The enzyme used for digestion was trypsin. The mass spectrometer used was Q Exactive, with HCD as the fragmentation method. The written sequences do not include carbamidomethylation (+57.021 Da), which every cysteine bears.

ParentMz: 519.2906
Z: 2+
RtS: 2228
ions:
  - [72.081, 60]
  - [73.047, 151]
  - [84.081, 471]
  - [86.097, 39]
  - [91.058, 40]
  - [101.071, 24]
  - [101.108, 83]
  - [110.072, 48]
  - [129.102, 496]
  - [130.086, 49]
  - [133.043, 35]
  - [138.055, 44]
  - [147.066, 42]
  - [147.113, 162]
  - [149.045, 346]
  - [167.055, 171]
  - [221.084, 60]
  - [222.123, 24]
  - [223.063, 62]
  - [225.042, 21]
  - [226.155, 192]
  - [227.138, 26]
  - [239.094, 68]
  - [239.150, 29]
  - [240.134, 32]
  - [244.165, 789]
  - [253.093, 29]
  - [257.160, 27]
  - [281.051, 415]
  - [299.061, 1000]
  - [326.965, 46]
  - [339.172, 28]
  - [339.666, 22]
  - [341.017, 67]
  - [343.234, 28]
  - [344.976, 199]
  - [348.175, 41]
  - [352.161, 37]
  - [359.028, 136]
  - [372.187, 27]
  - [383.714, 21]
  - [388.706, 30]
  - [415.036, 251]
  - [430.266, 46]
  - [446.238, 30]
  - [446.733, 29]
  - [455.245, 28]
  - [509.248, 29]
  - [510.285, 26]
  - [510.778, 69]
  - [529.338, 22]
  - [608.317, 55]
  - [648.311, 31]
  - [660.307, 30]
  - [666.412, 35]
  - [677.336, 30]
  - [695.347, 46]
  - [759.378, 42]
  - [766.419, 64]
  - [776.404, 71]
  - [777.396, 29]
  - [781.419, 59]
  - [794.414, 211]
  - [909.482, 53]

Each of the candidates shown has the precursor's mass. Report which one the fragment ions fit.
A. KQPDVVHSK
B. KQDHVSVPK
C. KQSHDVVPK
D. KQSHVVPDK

B
The matched b and y ions number 6 for A, 16 for B, 11 for C and 6 for D.

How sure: near certain
Identified fragments: 72.081 immonium V; 84.081 immonium K-17; 101.071 immonium Q; 101.108 a1; 110.072 immonium H; 129.102 y1-18; 130.086 y1-17; 147.113 y1; 226.155 y2-18; 227.138 y2-17; 239.150 b2-18; 240.134 b2-17; 244.165 y2; 257.160 b2; 339.172 b6-18(2+); 339.666 b6-17(2+); 343.234 y3; 348.175 b6(2+); 352.161 internal DHV; 372.187 b3; 388.706 b7-18(2+); 430.266 y4; 446.238 b8(2+); 446.733 y8-17(2+); 455.245 y8(2+); 509.248 b4; 510.285 p-18(2+); 510.778 p-17(2+); 529.338 y5; 608.317 b5; 677.336 b6-18; 695.347 b6; 766.419 a7; 776.404 b7-18; 777.396 b7-17; 781.419 y7; 794.414 b7; 909.482 y8